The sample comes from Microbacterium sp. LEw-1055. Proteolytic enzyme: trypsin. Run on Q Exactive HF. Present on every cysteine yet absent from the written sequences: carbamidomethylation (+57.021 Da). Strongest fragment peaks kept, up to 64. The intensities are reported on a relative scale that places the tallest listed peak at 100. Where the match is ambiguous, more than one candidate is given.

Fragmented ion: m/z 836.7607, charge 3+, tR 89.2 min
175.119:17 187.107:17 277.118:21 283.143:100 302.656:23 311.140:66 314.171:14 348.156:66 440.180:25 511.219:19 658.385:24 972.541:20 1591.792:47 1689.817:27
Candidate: YFEAIVPPPAEYTEKDIEIQR [90%]
Modified residues: none
Theoretical neutral mass: 2507.2584 Da
Intensity explained: 82%
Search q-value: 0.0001
Observed mass: 2507.260 Da
Order taken from the database: Y1-F2, I5-P8, P9-D16, I17-Q20
Explained peaks:
175.119 17 y(1)+
187.107 17 unknown
277.118 21 internal-FE
283.143 100 a(2)+
302.656 23 unknown
311.140 66 b(2)+
314.171 14 internal-EAI
348.156 66 internal-FEA
440.180 25 b(3)+
511.219 19 b(4)+
658.385 24 y(5)+
972.541 20 unknown
1591.792 47 y(13)+
1689.817 27 unknown